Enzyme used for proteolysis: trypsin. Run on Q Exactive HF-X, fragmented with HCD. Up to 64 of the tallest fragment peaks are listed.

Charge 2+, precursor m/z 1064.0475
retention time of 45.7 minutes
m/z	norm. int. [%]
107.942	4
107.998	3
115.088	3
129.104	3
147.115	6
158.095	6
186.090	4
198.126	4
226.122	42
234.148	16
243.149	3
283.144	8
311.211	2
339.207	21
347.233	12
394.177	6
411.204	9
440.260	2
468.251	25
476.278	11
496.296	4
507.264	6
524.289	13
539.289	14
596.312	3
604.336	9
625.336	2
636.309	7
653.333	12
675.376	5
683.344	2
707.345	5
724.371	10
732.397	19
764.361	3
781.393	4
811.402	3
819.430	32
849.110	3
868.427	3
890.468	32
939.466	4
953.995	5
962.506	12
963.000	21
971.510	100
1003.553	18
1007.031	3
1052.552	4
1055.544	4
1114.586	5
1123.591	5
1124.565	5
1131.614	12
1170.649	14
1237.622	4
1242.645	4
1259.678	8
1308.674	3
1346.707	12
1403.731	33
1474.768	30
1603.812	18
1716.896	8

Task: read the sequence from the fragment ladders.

For precursor m/z 1064.0475 and charge 2+: neutral mass 2126.080 Da.

y ions in order from the C-terminus, measured from water plus a proton (19.018):
y1 147.115: +128.097 = K
y2 234.148: +87.033 = S
y3 347.233: +113.085 = L/I
y4 476.278: +129.045 = E
y5 604.336: +128.058 = Q
y6 675.376: +71.040 = A
y7 732.397: +57.021 = G
y8 819.430: +87.033 = S
y9 890.468: +71.038 = A
y10 1003.553: +113.085 = L/I
y11 1131.614: +128.061 = Q
y12 1259.678: +128.064 = Q
y13 1346.707: +87.029 = S
y14 1403.731: +57.024 = G
y15 1474.768: +71.037 = A
y16 1603.812: +129.044 = E
y17 1716.896: +113.084 = L/I
From the final y ion to the full peptide (MH+): 410.19 = unidentified residues

We read the b series from the N-terminus, starting from a proton (1.007):
b2 186.090: +185.083 = possibly A + N, or G + Q (order not shown)
b3 283.144: +97.054 = P
b4 411.204: +128.060 = Q
b5 524.289: +113.085 = L/I
b6 653.333: +129.044 = E
b7 724.371: +71.038 = A
b8 781.393: +57.022 = G
b9 868.427: +87.034 = S
b? 1237.622: +369.195 = unidentified residues
b? 1308.674: +71.052 = A

Sequence with mass gaps: {185.083}PQLEAGSQQLASGAQELSK. Leu and Ile weigh the same, so both are written L.

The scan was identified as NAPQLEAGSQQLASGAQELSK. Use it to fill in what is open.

NA weighs 185.080, for the gap of 185.083.
Total: 2126.060 Da calculated, 2126.080 Da from the precursor.

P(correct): 99%
Peak identities: 971.510 [y19++], 226.122 [int(PQ)], 1403.731 [y14], 819.430 [y8], 890.468 [y9], 1474.768 [y15], 468.251 [int(PQLE)], 339.207 [int(PQL)], 963.000 [y19-NH3++], 732.397 [y7], 1603.812 [y16], 1003.553 [y10], 234.148 [y2], 539.289 [int(PQLEA)], 524.289 [b5], 653.333 [b6], 962.506 [y19-H2O++], 1346.707 [y13], 347.233 [y3], 1131.614 [y11], 476.278 [y4], 724.371 [b7], 604.336 [y5], 411.204 [b4], 1259.678 [y12], 1716.896 [y17], 283.144 [b3], 636.309 [b6-NH3], 147.115 [y1], 394.177 [b4-NH3], 158.095 [a2], 507.264 [b5-NH3], 675.376 [y6], 1114.586 [y11-NH3], 707.345 [b7-NH3], 496.296 [a5], 198.126 [int(PQ-CO)], 186.090 [b2], 1242.645 [y12-NH3], 1237.622 [b12], 781.393 [b8], 1055.544 [parent-NH3++], 596.312 [int(PQLEAG)], 1308.674 [b13], 1007.031 [y20++], 868.427 [b9], 129.104 [y1-H2O], 764.361 [b8-NH3], 625.336 [a6]